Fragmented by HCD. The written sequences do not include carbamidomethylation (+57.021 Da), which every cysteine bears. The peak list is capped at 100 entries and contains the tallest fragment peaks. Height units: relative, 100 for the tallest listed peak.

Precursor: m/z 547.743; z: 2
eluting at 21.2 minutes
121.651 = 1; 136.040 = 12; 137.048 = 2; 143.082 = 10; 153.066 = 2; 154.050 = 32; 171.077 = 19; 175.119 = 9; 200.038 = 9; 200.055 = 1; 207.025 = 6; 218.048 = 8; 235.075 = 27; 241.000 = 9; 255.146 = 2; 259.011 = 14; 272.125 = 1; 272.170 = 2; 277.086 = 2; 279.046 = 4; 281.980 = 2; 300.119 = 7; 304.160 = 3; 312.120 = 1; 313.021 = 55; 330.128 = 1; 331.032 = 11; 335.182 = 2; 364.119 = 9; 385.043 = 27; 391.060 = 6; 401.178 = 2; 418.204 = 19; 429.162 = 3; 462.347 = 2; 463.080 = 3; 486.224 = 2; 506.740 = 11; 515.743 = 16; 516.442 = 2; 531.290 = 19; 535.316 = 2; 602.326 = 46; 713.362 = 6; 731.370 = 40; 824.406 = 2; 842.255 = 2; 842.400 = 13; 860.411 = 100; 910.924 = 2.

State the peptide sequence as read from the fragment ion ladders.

Given a precursor m/z of 547.743 and a charge of 2+, the neutral mass equals 1093.471 Da.

Take water plus a proton (19.018) as the start and read the y series from the C-terminus:
y1 175.119: +156.101 = R
y2 304.160: +129.041 = E
y3 418.204: +114.044 = N
y4 531.290: +113.086 = L/I
y5 602.326: +71.036 = A
y6 731.370: +129.044 = E
y7 860.411: +129.041 = E
How far from the last y ion to MH+? 234.07 = a gap that may be M(+15.99) + S (this step gives no order)

Series: b; read from: N-terminus; start: a proton (1.007):
b2 235.075: +234.068 = a gap that may be M(+15.99) + S (this step gives no order)
b3 364.119: +129.044 = E

Putting the steps together: [gap 234.068]EEALNER. This is not a full sequence. Leu and Ile weigh the same, so both are written L.

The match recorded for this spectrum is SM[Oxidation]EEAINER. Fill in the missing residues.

SM[Oxidation] accounts for the 234.068 gap (calc. 234.067).
The peptide's calculated mass is 1093.471 Da.

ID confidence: 0.99
Ion assignments: {"171.077": "b2-CH4SO", "175.119": "y1", "235.075": "b2", "277.086": "int. M[Oxidation]E", "300.119": "b3-CH4SO", "304.160": "y2", "312.120": "int. EEA-H2O", "330.128": "int. EEA", "364.119": "b3", "401.178": "y3-NH3", "418.204": "y3", "429.162": "b4-CH4SO", "515.743": "precursor-CH4SO(2+)", "531.290": "y4", "602.326": "y5", "713.362": "y6-H2O", "731.370": "y6", "842.400": "y7-H2O", "860.411": "y7"}